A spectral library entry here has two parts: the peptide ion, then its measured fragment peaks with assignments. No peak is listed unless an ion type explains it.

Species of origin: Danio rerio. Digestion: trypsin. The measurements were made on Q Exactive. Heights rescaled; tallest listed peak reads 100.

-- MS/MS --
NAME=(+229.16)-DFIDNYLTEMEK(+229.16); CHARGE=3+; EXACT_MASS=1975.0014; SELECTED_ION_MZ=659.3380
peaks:
136.076 / 56 "Y immonium"
230.170 / 33 "intact tag"
376.277 / 45 "y1"
492.267 / 18 "b2"
505.317 / 27 "y2"
636.360 / 39 "y3"
720.379 / 45 "b4"
765.402 / 16 "y4"
834.420 / 100 "b5"
997.479 / 13 "b6"
Estimated probability: 0.99